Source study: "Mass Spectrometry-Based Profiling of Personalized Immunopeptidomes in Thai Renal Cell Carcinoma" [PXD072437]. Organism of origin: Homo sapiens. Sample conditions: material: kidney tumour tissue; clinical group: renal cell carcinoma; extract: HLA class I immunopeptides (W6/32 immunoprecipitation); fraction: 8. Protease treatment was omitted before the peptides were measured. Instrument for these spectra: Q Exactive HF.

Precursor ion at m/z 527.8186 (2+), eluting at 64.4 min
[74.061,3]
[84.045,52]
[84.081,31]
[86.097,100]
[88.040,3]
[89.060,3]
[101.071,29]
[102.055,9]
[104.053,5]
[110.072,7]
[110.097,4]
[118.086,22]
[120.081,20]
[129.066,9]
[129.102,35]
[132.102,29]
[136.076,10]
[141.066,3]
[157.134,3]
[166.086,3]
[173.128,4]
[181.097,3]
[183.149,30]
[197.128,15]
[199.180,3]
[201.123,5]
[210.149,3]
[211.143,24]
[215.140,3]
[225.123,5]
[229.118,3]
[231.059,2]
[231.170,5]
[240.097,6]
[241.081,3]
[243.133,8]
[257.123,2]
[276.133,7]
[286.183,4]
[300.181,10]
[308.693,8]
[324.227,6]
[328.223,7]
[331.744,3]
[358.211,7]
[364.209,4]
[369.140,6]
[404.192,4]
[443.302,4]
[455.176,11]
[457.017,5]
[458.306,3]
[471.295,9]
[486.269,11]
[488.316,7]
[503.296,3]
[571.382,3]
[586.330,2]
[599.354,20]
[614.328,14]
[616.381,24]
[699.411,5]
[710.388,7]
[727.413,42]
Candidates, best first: {"PLFLQQPVI": 0.65, "IPLFQQPLV": 0.30}
Measured neutral mass: 1053.623 Da
Assignments (first sequence):
imm. L/I 86.097
imm. Q-NH3 84.045
b6 727.413
a2 183.149
y1 132.102
imm. Q 101.071
b2 211.143
b5 599.354
imm. F 120.081
int. PV 197.128
b4 471.295
y3 328.223
b3 358.211
b6-NH3 710.388
y2 231.170
a4 443.302
int. QQ 257.123